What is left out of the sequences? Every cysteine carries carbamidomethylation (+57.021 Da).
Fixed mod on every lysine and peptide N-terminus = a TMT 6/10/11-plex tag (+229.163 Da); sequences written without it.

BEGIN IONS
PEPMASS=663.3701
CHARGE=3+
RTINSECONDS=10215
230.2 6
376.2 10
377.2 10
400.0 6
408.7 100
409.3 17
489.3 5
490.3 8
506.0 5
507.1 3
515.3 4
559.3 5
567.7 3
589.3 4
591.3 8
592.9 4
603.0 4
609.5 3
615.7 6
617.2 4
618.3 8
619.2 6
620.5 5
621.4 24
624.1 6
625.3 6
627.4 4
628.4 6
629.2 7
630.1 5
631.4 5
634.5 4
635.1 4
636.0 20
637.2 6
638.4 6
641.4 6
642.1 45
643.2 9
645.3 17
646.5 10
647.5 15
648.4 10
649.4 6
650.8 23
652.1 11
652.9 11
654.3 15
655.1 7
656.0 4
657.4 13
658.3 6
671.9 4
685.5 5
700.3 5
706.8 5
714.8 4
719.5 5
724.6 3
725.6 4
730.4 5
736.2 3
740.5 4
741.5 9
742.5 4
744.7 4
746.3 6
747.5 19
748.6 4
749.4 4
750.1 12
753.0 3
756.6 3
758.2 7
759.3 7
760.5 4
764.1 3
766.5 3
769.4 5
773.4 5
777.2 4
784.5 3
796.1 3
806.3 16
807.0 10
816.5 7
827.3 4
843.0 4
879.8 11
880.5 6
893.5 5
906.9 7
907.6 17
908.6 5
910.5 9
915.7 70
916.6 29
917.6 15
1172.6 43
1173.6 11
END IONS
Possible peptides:
1. FLQEYFDGNLKR, 0.99
Modifications: only the fixed ones; Elemental formula: C87[13C]8H144N20[15N]2O24; Theoretical neutral mass: 1987.0933 Da; Precursor mass error: -2.4 ppm; Matched intensity: 34%; Bond coverage: 8 of 11; Protein match: Protein disulfide-isomerase A3 (Pdia3, P11598); Residues: 352-363; Observed mass: 1987.088 Da
Interpreted peaks:
mz,ion
408.7,y5^2 or y8-H2O^3
490.3,b2
618.3,b3
621.4,y8^2
645.3,y3
646.5,y3+i
657.4,precursor-H2O^3
741.5,y4-H2O or y10-NH3^2
747.5,b4
748.6,b4+i
750.1,y10^2
806.3,y11^2
816.5,y5
907.6,b11^2
910.5,b5
1172.6,b7
1173.6,b7+i

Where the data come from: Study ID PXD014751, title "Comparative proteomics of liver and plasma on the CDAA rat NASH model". Biological source: Rattus norvegicus. Proteins were subjected to digestion with trypsin. Peptides were fragmented with CID and the spectra were recorded on Orbitrap Fusion Lumos. MS2 resolution: low (0.5 m/z tolerance).